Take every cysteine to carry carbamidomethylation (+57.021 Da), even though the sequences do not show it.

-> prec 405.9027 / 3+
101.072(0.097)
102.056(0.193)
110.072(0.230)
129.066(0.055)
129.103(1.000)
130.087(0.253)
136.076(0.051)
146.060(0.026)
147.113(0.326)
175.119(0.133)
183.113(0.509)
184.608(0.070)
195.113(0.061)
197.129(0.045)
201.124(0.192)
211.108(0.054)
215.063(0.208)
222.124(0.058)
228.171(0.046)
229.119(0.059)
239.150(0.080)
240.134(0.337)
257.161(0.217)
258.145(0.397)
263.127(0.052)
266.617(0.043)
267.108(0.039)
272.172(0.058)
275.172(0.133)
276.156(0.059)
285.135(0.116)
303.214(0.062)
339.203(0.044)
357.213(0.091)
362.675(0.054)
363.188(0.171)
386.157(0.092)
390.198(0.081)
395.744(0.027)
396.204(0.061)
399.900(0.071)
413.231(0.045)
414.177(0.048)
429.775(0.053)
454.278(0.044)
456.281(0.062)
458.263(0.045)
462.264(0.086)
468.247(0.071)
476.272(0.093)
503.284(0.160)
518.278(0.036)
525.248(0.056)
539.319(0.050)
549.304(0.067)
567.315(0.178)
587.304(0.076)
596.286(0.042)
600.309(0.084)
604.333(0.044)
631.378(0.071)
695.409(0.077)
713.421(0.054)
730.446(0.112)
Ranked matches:
1) EVEKVKLDQK (secure, 99%)
PTMs: none; Molecular formula: C53H94N14O18; Mass error: -0.6 ppm; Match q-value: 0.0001; Species: Homo sapiens
Fragment assignments:
ion	m/z
y1-H2O	129.103
y2-NH3	258.145
y1	147.113
y1-NH3	130.087
y2-H2O	257.161
a1	102.056
a2	201.124
b5-H2O	567.315
y4	503.284
y2	275.172
y6	730.446
imm. Q	101.072
b6++	357.213
b8-H2O++	462.264
y3	390.198
b6-H2O	695.409
prec-H2O+++	399.900
b4-H2O	468.247
y5	631.378
internal-VEKV	456.281
b2	229.119
b2-H2O	211.108
b6	713.421
y7++	429.775
Looks chimeric with: KFHEAQLSEK [z=3] - y2 276.156, y3 363.188, b3 413.231, y4 476.272, y5 604.333

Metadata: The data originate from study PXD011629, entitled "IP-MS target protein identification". Sample details: material: SDS-PAGE gel band of immunoprecipitate; treatment: immunoprecipitation with monoclonal antibody; extract: antibody pull-down, in-gel digest. Enzyme: trypsin. Ion dissociation was performed by HCD.